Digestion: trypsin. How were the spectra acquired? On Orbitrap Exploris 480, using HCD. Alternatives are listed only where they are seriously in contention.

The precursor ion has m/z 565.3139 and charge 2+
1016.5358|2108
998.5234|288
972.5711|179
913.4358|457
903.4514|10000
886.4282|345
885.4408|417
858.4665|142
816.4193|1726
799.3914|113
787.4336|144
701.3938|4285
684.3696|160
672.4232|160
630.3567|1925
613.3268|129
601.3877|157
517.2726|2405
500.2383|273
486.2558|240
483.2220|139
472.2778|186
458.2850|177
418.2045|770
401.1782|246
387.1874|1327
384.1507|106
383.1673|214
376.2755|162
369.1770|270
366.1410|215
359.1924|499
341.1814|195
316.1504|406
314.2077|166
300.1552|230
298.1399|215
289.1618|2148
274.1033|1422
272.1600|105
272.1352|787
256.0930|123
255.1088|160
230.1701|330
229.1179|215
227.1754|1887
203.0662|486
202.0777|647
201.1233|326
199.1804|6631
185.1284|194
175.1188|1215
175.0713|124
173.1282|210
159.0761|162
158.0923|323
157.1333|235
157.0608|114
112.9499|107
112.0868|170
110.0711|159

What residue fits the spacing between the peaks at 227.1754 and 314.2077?
A gap of 87.0323 fits serine (S), residue mass 87.0320.

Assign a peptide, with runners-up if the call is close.
ILSDAIVENR (0.99)

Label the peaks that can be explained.
175.1188 → y1
289.1618 → y2
418.2045 → y3
517.2726 → y4
630.3567 → y5
701.3938 → y6
816.4193 → y7
903.4514 → y8
1016.5358 → y9
227.1754 → b2
314.2077 → b3
158.0923 → y1-17
272.1352 → y2-17
401.1782 → y3-17
613.3268 → y5-17
684.3696 → y6-17
799.3914 → y7-17
885.4408 → y8-18
886.4282 → y8-17
998.5234 → y9-18
199.1804 → a2
157.1333 → int(AI-28)
173.1282 → int(LS-28)
175.0713 → int(SD-28)
185.1284 → int(AI)
201.1233 → int(LS)
203.0662 → int(SD)
229.1179 → int(VE)
256.0930 → int(SDA-18)
274.1033 → int(SDA)
298.1399 → int(LSD-18)
300.1552 → int(DAI)
316.1504 → int(LSD)
387.1874 → int(LSDA)
112.0868 → Imm-R-17

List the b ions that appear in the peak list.
b2 and b3.

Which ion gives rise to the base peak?
The peak at m/z 903.4514 comes from y8, that is, the last 8 residues (SDAIVENR), charge 1+.

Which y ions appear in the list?
y1, y2, y3, y4, y5, y6, y7, y8 and y9.